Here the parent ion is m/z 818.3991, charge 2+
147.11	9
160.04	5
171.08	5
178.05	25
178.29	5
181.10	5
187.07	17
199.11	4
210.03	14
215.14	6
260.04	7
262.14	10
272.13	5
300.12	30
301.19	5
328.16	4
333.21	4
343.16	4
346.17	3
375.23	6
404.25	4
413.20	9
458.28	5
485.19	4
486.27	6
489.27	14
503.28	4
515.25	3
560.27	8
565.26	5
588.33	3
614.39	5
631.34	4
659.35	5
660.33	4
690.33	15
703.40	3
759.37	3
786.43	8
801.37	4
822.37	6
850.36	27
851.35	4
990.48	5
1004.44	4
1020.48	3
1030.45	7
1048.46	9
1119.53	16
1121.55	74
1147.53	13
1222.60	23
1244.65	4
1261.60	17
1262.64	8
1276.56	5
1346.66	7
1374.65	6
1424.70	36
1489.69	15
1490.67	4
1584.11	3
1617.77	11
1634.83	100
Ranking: {"[+57.0215]-RNQSFC[+57.0215]PTVNLDK": 0.45, "other": 0.55}
Measured neutral mass: 1634.784 Da
Ions assigned:
147.11	9 [y1]
160.04	5 [?]
171.08	5 [?]
178.05	25 [?]
178.29	5 [?]
181.10	5 [?]
187.07	17 [?]
199.11	4 [?]
210.03	14 [?]
215.14	6 [?]
260.04	7 [?]
262.14	10 [y2]
272.13	5 [?]
300.12	30 [?]
301.19	5 [?]
328.16	4 [?]
333.21	4 [?]
343.16	4 [internal NLD]
346.17	3 [?]
375.23	6 [y3]
404.25	4 [?]
413.20	9 [?]
458.28	5 [?]
485.19	4 [?]
486.27	6 [?]
489.27	14 [y4]
503.28	4 [?]
515.25	3 [?]
560.27	8 [?]
565.26	5 [b9-H2O^2]
588.33	3 [y5]
614.39	5 [?]
631.34	4 [?]
659.35	5 [?]
660.33	4 [?]
690.33	15 [b5]
703.40	3 [?]
759.37	3 [?]
786.43	8 [y7]
801.37	4 [?]
822.37	6 [a6]
850.36	27 [b6]
851.35	4 [?]
990.48	5 [?]
1004.44	4 [?]
1020.48	3 [?]
1030.45	7 [b8-H2O]
1048.46	9 [b8]
1119.53	16 [a9]
1121.55	74 [?]
1147.53	13 [b9]
1222.60	23 [?]
1244.65	4 [?]
1261.60	17 [?]
1262.64	8 [?]
1276.56	5 [?]
1346.66	7 [a11]
1374.65	6 [b11]
1424.70	36 [?]
1489.69	15 [b12]
1490.67	4 [?]
1584.11	3 [?]
1617.77	11 [?]
1634.83	100 [?]

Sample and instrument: Source organism: Mus musculus. Sample conditions: strain: EGFP-SSC cell line; material: spermatogonial stem cell lysate; treatment: H3S10ph peptide bait; time: 48 h differentiation co-culture; extract: biotin-streptavidin peptide pull-down, on-bead digest. Cleavage enzyme: trypsin. These spectra were measured on Orbitrap Fusion Lumos. The software merged each recognised isotope cluster into one peak at charge 1.